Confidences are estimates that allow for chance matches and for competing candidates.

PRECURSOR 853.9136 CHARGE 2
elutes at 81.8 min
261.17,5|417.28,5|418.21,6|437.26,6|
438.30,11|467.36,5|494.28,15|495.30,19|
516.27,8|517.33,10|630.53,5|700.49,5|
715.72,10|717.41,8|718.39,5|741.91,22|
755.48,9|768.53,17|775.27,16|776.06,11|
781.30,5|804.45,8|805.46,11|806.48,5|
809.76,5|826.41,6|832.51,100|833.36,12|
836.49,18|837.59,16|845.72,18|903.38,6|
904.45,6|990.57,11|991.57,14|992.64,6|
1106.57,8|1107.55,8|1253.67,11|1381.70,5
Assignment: [+57.0215]-TPAQFDADELRGAMK, 0.35
Measured neutral mass: 1705.813 Da
Marked peaks:
y7 804.45
y9 990.57
y14 2+ 775.27
b6 717.41
b8 903.38
b13 2+ 715.72
y2-NH3 261.17
b4-H2O 437.26
b4-NH3 438.30
b6-NH3 700.49

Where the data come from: The sample under study is from Canis lupus familiaris. Protease for the digest: trypsin. Instrument of acquisition: LTQ Orbitrap Elite. The fragment scans are low resolution (about ±0.5 m/z).